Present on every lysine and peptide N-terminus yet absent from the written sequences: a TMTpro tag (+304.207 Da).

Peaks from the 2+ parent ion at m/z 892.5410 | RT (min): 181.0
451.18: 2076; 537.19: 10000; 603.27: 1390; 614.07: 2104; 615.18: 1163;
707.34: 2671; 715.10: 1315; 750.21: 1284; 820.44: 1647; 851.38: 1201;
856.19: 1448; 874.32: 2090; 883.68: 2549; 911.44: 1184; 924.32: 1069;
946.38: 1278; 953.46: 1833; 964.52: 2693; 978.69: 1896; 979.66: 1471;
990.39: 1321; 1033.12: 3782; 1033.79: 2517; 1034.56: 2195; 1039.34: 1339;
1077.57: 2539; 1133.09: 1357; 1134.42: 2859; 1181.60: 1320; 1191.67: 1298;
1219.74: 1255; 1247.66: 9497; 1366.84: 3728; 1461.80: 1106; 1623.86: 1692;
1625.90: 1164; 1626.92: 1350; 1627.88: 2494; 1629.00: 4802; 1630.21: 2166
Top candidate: LGQFTLIGIPPAPR, 0.99
Modifications: only the fixed ones; Elemental formula: C78[13C]7H139N19[15N]2O20; Calculated mass: 1783.0681 Da; Intensity explained: 48%; Bonds covered: 7 of 13; Organism: Mus musculus; Measured neutral mass: 1783.067 Da; Specificity: one end was not made by the enzyme; Order not shown by the fragments: G2-Q3, G8-I9, P10-R14
Labelled peaks:
y5	537.19
b3	603.27
y7	707.34
y8	820.44
b5	851.38
p-18^2	883.68
b6-18	946.38
b6	964.52
y10	1034.56
b7	1077.57
y11	1181.60
a9	1219.74
b9	1247.66
y13	1366.84

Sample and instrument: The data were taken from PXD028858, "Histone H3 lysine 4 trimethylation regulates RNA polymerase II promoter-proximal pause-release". The specimen is from Mus musculus. Cell lysates immunoprecipitated with anti-RNAPII (8WG16) or IgG, on-bead trypsin/LysC digestion, TMTpro labelling, pooled, high-pH reversed-phase fractionation into 4 fractions plus unfractionated; nanoAcquity LC on Orbitrap Fusion Lumos. Proteins were digested with trypsin. These are CID spectra acquired on Orbitrap Fusion Lumos. Fragment tolerance: 0.5 m/z.